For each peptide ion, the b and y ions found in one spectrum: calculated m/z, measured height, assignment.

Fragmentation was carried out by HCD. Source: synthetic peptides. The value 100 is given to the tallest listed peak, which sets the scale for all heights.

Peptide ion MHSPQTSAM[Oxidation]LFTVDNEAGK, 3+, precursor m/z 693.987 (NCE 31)
138.089 8 y3^2+
147.113 88 y1
204.134 26 y2
227.099 45 b4^2+
275.171 19 y3
385.169 2 b7^2+
404.214 27 y4
417.204 100 y8^2+
420.687 3 b8^2+
494.205 10 b9^2+
518.257 36 y5
547.280 48 y10^2+
581.250 42 b5
620.798 4 y11^2+
633.284 80 y6
656.316 25 y12^2+
682.298 14 b6
732.352 41 y7
814.385 6 y15^2+
833.400 65 y8
840.367 24 b8
903.395 5 b16^2+
980.468 42 y9
987.402 68 b9
1093.552 27 y10
1100.486 10 b10
1247.555 2 b11

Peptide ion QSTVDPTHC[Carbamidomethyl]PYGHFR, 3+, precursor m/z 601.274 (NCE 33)
175.119 16 y1
216.098 4 b2
322.187 3 y2
388.696 7 y6^2+
459.246 3 y3
468.711 7 y7^2+
516.268 12 y4
537.240 27 y8^2+
587.764 10 y9^2+
636.291 57 y10^2+
679.331 8 y5
693.804 19 y11^2+
743.338 3 y12^2+
776.384 100 y6
793.862 5 y13^2+
837.378 6 y14^2+
936.414 47 y7
1073.473 15 y8
1174.521 4 y9
1271.574 5 y10

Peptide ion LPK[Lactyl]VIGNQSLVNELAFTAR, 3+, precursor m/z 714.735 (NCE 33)
175.119 17 y1
211.144 2 b2
246.156 6 y2
312.210 1 b5^2+
340.721 3 b6^2+
347.204 11 y3
397.742 7 b7^2+
411.260 16 b3
461.243 1 y8^2+
461.771 12 b8^2+
494.272 34 y4
505.287 17 b9^2+
510.329 39 b4
561.830 2 b10^2+
565.309 56 y5
567.319 3 y10^2+
623.413 33 b5
678.393 44 y6
680.434 10 b6
732.906 9 b13^2+
794.477 15 b7
807.436 29 y7
921.479 100 y8
1009.568 18 b9
1020.547 55 y9
1122.652 9 b10
1133.631 10 y10
1220.663 8 y11

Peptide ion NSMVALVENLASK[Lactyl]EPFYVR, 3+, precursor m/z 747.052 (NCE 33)
175.119 18 y1
202.082 18 b2
274.187 10 y2
333.123 31 b3
341.190 11 y5^2+
432.191 10 b4
437.251 12 y3
503.228 11 b5
584.319 7 y4
616.312 16 b6
681.372 100 y5
698.367 7 y11^2+
715.371 8 b13^2+
715.381 8 b7
810.414 39 y6
812.422 9 y13^2+
844.423 5 b8
958.466 6 b9
1010.531 22 y7
1071.550 7 b10
1097.563 71 y8
1142.587 1 b11
1168.600 62 y9
1281.684 7 y10
1395.727 8 y11
1524.769 6 y12
1623.838 2 y13

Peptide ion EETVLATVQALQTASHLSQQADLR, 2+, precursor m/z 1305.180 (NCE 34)
175.119 28 y1
259.092 16 b2
288.203 100 y2
360.140 41 b3
403.230 12 y3
459.209 31 b4
474.267 11 y4
572.293 20 b5
602.326 9 y5
643.330 10 b6
730.384 13 y6
784.413 3 y14^2+
817.416 46 y7
843.446 5 b8
930.500 28 y8
971.504 7 b9
984.019 5 y18^2+
1019.537 10 y19^2+
1042.542 5 b10
1067.559 24 y9
1068.550 16 b20^2+
1076.079 4 y20^2+
1154.591 46 y10
1225.628 31 y11
1326.676 62 y12
1454.735 35 y13
1567.819 30 y14
1638.856 41 y15
1766.914 36 y16
1865.983 15 y17
1967.031 16 y18

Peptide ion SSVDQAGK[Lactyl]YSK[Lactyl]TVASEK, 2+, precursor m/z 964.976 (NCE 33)
147.113 27 y1
175.071 27 b2
274.140 13 b3
276.155 16 y2
363.187 60 y3
389.167 24 b4
434.225 75 y4
517.225 15 b5
533.293 35 y5
634.341 50 y6
834.457 21 y7
921.489 60 y8
1084.552 100 y9
1284.668 19 y10
1341.690 86 y11
1412.727 38 y12

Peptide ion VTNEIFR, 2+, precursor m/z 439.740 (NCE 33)
175.119 37 y1
201.123 15 b2
315.166 1 b3
322.187 27 y2
339.682 1 y5^2+
435.271 28 y3
557.293 2 b5
564.314 26 y4
678.357 100 y5
779.405 79 y6

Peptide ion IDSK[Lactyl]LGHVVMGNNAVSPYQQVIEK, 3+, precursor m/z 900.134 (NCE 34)
147.113 23 y1
229.118 14 b2
276.155 15 y2
316.150 4 b3
389.239 14 y3
412.219 2 b7^2+
461.753 4 b8^2+
488.308 12 y4
502.774 30 y8^2+
511.287 2 b9^2+
516.266 9 b4
546.290 8 y9^2+
605.318 6 b11^2+
616.366 14 y5
629.350 4 b5
662.340 7 b12^2+
719.361 18 b13^2+
744.425 22 y6
754.880 22 b14^2+
823.431 29 b7
907.488 18 y7
922.499 44 b8
1004.541 75 y8
1021.568 55 b9
1091.573 100 y9
1152.608 28 b10
1190.642 34 y10
1209.630 14 b11
1261.679 6 y11
1323.673 13 b12
1375.722 3 y12
1437.715 6 b13
1508.753 10 b14
1677.827 3 y15